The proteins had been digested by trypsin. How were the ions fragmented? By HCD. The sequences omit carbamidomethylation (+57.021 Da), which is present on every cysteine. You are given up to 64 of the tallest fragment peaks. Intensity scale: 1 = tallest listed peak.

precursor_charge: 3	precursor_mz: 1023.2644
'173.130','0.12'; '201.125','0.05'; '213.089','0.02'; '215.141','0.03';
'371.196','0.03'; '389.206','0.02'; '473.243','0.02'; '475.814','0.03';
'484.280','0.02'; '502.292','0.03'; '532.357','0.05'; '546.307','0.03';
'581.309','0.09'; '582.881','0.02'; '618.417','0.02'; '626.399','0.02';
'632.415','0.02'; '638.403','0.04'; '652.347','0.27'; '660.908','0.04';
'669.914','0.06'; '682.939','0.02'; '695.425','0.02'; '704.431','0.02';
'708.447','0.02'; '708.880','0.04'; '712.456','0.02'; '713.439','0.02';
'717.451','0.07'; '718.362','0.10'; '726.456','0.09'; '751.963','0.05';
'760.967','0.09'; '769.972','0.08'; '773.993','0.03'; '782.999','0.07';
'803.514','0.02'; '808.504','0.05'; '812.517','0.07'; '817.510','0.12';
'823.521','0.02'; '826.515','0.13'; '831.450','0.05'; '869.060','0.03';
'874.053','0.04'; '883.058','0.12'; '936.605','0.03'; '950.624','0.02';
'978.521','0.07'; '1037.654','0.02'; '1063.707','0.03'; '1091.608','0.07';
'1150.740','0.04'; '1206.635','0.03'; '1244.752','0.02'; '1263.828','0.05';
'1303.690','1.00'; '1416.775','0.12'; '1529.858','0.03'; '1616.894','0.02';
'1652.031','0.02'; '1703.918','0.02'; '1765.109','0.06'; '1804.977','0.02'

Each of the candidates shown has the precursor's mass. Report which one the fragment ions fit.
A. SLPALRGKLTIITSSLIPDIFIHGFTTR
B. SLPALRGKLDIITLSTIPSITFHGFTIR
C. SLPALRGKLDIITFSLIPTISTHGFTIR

SLPALRGKLTIITSSLIPDIFIHGFTTR, listed as A.

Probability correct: 99%
Ion assignments:
- a2, 173.130
- b2, 201.125
- PD internal, 213.089
- LT internal, 215.141
- ITSS internal, 389.206
- PDIF internal, 473.243
- y9^2, 546.307
- y5, 581.309
- b12^2, 632.415
- b6, 638.403
- y11^2, 652.347
- b13^2, 682.939
- b7, 695.425
- b14-18^2, 717.451
- y6, 718.362
- b14^2, 726.456
- b15-18^2, 760.967
- b15^2, 769.972
- b16-18^2, 817.510
- b8, 823.521
- b16^2, 826.515
- y7, 831.450
- b17-18^2, 874.053
- b17^2, 883.058
- b9, 936.605
- y8, 978.521
- b10, 1037.654
- y9, 1091.608
- b11, 1150.740
- y10, 1206.635
- b12, 1263.828
- y11, 1303.690
- y12, 1416.775
- y13, 1529.858
- y14, 1616.894
- b16, 1652.031
- y15, 1703.918
- b17, 1765.109
- y16, 1804.977